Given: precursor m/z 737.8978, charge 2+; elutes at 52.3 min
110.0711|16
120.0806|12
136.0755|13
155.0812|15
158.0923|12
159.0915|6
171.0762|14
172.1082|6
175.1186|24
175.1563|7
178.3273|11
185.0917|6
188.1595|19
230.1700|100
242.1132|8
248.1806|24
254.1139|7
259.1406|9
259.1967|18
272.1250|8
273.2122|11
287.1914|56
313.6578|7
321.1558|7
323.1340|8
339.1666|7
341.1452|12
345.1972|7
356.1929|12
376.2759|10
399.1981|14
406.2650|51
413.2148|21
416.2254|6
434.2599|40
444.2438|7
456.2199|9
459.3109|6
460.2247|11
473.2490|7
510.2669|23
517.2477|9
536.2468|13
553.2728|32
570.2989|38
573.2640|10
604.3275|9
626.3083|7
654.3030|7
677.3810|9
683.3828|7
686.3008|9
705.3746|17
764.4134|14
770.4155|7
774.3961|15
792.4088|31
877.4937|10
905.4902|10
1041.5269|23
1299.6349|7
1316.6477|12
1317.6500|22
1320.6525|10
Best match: [+229.1629]-GFP[+15.9949]GTSLPGPSGR (prob. 75%); something else (prob. 25%)
Identified fragments: {"cleaved tag": 230.1700, "b1": 287.1914, "a2": 406.2650, "b2": 434.2599, "y6": 570.2989, "y6-NH3": 553.2728, "b6": 792.4088, "y1": 175.1186, "y11": 1041.5269, "a1": 259.1967, "b5": 705.3746, "PG internal": 155.0812, "b6-H2O": 774.3961, "P[+15.9949]G internal": 171.0762, "y4-NH3": 399.1981, "a6": 764.4134, "y1-NH3": 158.0923, "Imm-F": 120.0806, "a7": 877.4937, "b7": 905.4902, "a5": 677.3810, "y5-NH3": 456.2199, "b4": 604.3275, "GPS internal": 242.1132, "P[+15.9949]GT internal": 272.1250, "P[+15.9949]GT-H2O internal": 254.1139, "y7": 683.3828, "PGPS internal": 339.1666, "y8": 770.4155, "y5": 473.2490, "y4": 416.2254, "PS internal": 185.0917}

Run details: The sample derives from Homo sapiens. Recorded for this sample: material: lower extremity artery. Digestion protease: trypsin. The instrument in this experiment was TripleTOF 5600; ions were fragmented by HCD.